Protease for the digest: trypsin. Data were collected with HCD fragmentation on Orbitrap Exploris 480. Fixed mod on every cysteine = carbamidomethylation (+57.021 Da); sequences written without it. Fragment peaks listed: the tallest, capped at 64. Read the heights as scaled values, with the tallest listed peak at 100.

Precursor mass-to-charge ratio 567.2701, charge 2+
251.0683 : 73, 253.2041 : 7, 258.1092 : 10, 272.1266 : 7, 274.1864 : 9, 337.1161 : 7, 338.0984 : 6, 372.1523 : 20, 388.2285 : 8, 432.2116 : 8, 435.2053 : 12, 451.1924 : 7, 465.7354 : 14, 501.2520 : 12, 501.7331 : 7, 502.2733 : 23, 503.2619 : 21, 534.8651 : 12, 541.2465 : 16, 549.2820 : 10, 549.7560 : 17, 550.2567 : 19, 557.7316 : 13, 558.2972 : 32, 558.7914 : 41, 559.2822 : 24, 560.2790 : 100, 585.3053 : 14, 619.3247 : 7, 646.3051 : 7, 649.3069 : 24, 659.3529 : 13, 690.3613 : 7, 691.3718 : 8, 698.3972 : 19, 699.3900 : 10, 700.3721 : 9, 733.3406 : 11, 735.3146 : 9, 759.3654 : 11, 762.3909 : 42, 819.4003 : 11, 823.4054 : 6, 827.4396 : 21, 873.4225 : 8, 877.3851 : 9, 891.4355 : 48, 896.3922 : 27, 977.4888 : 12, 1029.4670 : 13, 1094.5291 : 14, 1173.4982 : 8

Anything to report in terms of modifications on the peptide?
Yes, the following: oxidation on M5.

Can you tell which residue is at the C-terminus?
Arginine, symbol R.

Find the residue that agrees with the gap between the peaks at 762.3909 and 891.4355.
Delta = 129.0446; match: glutamate (E) (residue mass 129.0426).

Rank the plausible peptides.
{"NQELM(+15.99)NNVR": "99%"}

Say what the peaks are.
891.4355 y7; 762.3909 y6; 649.3069 y5; 502.2733 y4; 827.4396 y7-CH4SO; 372.1523 b3; 698.3972 y6-CH4SO; 585.3053 y5-CH4SO; 501.2520 y8-H2O++; 274.1864 y2; 873.4225 y7-H2O; 388.2285 y3; 501.7331 y8-NH3++

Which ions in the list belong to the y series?
y2, y3, y4, y5, y6 and y7.